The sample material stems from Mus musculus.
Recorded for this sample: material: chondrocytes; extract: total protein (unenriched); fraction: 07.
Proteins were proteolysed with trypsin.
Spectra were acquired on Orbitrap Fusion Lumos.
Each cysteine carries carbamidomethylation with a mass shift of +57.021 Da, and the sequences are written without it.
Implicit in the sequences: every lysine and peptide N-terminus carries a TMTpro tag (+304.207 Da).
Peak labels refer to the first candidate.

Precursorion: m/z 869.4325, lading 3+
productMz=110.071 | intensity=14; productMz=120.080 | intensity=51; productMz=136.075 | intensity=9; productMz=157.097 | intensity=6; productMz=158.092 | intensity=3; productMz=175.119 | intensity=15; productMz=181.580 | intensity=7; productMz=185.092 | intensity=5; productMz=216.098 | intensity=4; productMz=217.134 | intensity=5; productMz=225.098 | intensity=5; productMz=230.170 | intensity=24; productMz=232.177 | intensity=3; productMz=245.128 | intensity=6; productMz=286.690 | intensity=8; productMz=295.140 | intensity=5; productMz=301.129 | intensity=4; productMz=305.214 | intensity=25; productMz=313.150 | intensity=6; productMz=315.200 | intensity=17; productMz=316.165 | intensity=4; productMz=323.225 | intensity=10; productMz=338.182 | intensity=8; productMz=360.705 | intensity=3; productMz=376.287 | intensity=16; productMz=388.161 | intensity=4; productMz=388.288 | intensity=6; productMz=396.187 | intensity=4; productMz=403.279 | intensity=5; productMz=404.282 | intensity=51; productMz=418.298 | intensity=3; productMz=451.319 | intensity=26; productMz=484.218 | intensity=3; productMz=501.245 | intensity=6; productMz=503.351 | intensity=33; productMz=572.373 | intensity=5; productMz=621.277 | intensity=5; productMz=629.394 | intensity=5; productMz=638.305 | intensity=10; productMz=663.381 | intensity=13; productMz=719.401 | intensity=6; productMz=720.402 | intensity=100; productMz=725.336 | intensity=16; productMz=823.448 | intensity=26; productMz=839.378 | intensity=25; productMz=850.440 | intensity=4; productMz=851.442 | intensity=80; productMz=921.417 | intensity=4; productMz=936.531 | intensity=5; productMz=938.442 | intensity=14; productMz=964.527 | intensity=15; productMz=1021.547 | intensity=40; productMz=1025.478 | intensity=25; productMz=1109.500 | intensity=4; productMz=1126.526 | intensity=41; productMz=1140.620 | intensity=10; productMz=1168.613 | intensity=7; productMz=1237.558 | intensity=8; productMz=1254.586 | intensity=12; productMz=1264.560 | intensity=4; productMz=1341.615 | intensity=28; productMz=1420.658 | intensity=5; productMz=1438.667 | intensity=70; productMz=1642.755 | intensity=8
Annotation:
720.402  b4
851.442  b5
1438.667  y12
404.282  b1
120.080  imm(F)
1126.526  y9
1021.547  b7
503.351  b2
1341.615  y11
823.448  a5
305.214  tag ion
839.378  y6
1025.478  y8
725.336  y5
376.287  a1
964.527  b6
175.119  y1
938.442  y7
110.071  imm(H)
663.381  b3
1254.586  y10
1140.620  a8
638.305  y4
136.075  imm(Y)
338.182  y2
1642.755  y14
1237.558  y10-NH3
1168.613  b8
313.150  internal-PSQ
245.128  internal-FP
157.097  internal-PS-CO
501.245  y3
217.134  internal-FP-CO
295.140  internal-PSQ-H2O
1420.658  y12-H2O
185.092  internal-PS
225.098  internal-SH
621.277  y4-NH3
936.531  a6
216.098  internal-SQ
301.129  internal-HY
921.417  y7-NH3
1109.500  y9-NH3
388.161  internal-SHY
484.218  y3-NH3
158.092  y1-NH3
ID: VVCGMLGFPSQTSVNSHYYR
Assignment confidence: 99%
PTMs: only the fixed ones
Formula: C109[13C]7H177N29[15N]2O33S2
Monoisotopic mass: 2605.2742 Da
Precursor mass error: +0.6 ppm
Explained intensity: 86%
Protein match: Lysyl oxidase homolog 4 (Loxl4, Q924C6)
Location: 203-222
Species: Mus musculus
Precursor neutral mass: 2605.276 Da
Order not fixed by the main ion series: none